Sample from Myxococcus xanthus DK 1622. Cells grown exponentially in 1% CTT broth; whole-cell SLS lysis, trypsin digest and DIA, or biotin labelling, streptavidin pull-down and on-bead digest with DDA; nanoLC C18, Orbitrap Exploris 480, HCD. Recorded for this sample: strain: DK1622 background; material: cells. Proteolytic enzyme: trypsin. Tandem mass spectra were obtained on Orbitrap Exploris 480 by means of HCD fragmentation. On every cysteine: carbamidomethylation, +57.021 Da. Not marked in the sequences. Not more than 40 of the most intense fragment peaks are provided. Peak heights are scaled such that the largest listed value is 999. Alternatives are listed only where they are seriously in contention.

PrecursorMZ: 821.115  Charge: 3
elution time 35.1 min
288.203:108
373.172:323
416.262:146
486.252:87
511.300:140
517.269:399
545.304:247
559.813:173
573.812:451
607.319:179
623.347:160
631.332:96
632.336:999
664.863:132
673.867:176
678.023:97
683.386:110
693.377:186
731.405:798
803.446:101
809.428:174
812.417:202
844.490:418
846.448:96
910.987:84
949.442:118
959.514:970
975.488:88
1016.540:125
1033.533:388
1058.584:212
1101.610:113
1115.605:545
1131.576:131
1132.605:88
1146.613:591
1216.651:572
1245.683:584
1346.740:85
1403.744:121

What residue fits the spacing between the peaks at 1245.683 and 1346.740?
That is a gap of 101.057, so it matches threonine (T) (residue mass 101.048).

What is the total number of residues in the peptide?
22 amino acid residues.

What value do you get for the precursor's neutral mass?
The expression (m/z − 1.00728) × 3 evaluates to 2460.323 Da.

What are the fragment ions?
288.203 (y2), 416.262 (y3), 545.304 (y4), 632.336 (y5), 731.405 (y6), 844.490 (y7), 959.514 (y8), 1058.584 (y9), 1115.605 (y10), 1216.651 (y11), 607.319 (b5), 803.446 (b7), 1033.533 (b9), 517.269 (b9++), 1146.613 (b10), 573.812 (b10++), 1245.683 (b11), 623.347 (b11++), 1346.740 (b12), 673.867 (b12++), 1403.744 (b13), 809.428 (b15++), 664.863 (b12-H2O++), 693.377 (b13-H2O++), 373.172 (int TGVD)

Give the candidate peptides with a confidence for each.
* IQVEHPVTELVTGVDLVSEQIR | 0.99

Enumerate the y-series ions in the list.
y2, y3, y4, y5, y6, y7, y8, y9, y10 and y11.